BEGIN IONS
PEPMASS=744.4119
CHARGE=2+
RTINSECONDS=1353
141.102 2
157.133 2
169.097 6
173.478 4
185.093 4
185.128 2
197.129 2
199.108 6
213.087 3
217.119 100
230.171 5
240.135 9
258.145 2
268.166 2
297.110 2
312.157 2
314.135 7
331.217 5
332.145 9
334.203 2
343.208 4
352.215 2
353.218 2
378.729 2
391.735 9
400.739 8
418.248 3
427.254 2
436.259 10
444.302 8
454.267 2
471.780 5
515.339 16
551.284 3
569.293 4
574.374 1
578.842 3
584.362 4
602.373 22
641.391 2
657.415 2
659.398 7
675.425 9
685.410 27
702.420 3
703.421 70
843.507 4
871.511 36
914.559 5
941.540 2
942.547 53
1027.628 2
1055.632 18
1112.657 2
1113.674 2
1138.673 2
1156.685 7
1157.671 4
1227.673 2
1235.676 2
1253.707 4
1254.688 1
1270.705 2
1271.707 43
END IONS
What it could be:
1. [TMT6plex]-TLASTPAALTDPT | 99%
PTMs: a TMT 6/10/11-plex tag on the N-terminus; Chemical formula: C62[13C]4H111N14[15N]O23; Share of listed intensity explained: 82%; Bonds covered: 10 of 12; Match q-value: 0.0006; Measured neutral mass: 1486.809 Da; Cleavage: one end was not made by the enzyme
Fragment ions: y2 = 217.119 | b5 = 703.421 | b8 = 942.547 | b11 = 1271.707 | b7 = 871.511 | b5-H2O = 685.410 | b4 = 602.373 | b9 = 1055.632 | b3 = 515.339 | y3 = 332.145 | a5 = 675.425 | int(PAA) = 240.135 | b2 = 444.302 | y3-H2O = 314.135 | b10 = 1156.685 | int(PA) = 169.097 | y2-H2O = 199.108 | b1 = 331.217 | intact tag = 230.171 | int(PAALTD) = 569.293 | int(DP-CO) = 185.093 | b11-H2O = 1253.707 | b4-H2O = 584.362 | int(DP) = 213.087 | int(LA-CO) = 157.133 | int(LA) = 185.128 | int(PAALT) = 454.267 | b10-H2O = 1138.673 | int(PAAL) = 353.218 | int(PA-CO) = 141.102 | a4 = 574.374

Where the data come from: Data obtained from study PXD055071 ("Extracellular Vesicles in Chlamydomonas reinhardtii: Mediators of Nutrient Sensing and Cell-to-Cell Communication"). This one is from Chlamydomonas reinhardtii. Protein digestion was performed with trypsin. Measured on Orbitrap Fusion (HCD).